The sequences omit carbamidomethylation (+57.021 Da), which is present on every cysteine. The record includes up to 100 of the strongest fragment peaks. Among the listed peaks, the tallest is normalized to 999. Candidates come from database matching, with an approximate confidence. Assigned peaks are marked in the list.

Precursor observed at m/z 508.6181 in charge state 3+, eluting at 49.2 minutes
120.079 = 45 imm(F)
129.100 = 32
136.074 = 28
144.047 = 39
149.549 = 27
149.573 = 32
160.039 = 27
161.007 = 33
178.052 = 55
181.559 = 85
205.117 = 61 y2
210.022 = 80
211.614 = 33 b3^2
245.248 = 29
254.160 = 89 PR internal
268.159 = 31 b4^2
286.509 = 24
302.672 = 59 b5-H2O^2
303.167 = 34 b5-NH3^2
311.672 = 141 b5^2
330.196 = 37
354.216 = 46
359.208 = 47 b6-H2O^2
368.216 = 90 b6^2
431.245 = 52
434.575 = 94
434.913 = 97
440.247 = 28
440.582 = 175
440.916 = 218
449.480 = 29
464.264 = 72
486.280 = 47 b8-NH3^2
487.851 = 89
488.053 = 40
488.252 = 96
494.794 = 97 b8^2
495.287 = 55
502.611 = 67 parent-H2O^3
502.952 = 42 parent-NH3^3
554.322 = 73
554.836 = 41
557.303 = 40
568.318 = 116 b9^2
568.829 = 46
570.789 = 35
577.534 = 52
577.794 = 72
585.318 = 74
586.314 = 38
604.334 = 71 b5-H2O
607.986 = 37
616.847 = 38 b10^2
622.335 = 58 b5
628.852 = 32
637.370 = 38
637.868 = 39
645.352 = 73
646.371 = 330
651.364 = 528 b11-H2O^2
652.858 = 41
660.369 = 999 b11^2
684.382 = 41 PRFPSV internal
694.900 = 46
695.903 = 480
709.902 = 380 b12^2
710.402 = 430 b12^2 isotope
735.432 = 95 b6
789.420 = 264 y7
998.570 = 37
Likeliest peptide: HRQLSLPRFPSVS
Confidence: confident, 99%
PTMs: none | Chemical formula: C68H110N22O18 | Calculated monoisotopic mass: 1522.8368 Da | Matched intensity: 55% | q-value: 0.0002 | Protein: Proline-rich protein 4 (PRR4, Q16378) | Position in protein: 99-111 | Taxon: Homo sapiens | Stretches of unproven order: H1-Q3, P7-R8

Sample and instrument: This sample is of Homo sapiens origin. Tear proteins reduced (DTT) and alkylated (IAA), passed through 10 kDa filter; filtrate peptides desalted on Strata-X SPE; nanoLC on Ultimate3000 with Orbitrap Eclipse, HCD-product-dependent ETD/EThcD; Byonic search. No protease digestion was performed before the peptides were measured. Acquisition details: instrument Orbitrap Eclipse, fragmentation HCD.